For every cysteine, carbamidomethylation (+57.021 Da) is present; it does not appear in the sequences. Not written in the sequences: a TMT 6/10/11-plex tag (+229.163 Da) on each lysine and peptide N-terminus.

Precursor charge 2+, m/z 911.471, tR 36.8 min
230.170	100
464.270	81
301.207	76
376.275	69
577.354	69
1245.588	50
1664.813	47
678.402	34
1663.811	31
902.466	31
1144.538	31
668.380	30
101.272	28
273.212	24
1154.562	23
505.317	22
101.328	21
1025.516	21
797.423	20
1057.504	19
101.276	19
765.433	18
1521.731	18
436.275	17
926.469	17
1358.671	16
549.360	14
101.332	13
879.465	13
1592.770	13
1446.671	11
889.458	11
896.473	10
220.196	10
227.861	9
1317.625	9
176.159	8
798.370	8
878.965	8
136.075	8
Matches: {"AYITSMEEYEK": "secure"}
Modified residues: only the fixed ones
Calculated mass: 1820.9272 Da
Cleavages seen: 10 of 10
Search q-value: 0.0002
Taxon: Oceanidesulfovibrio marinus
Order taken from the database: none
Matched peaks:
230.170: tag ion
464.270: b_2
301.207: b_1
376.275: y_1
577.354: b_3
1245.588: y_8
678.402: b_4
902.466: parent-H2O^2
1144.538: y_7
668.380: y_3
273.212: a_1
1154.562: b_8
505.317: y_2
1025.516: b_7
797.423: y_4
1057.504: y_6
765.433: b_5
1521.731: y_10
436.275: a_2
926.469: y_5
1358.671: y_9
549.360: a_3
1446.671: b_10
896.473: b_6
1317.625: b_9
136.075: imm Y

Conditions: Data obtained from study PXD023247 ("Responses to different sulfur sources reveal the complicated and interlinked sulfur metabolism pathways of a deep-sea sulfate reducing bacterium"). This sample is of Oceanidesulfovibrio marinus origin. Recorded for this sample: run type: fraction series; strain: CS1; material: cells. The digestion used trypsin. Instrument: Q Exactive Plus; fragmentation: HCD.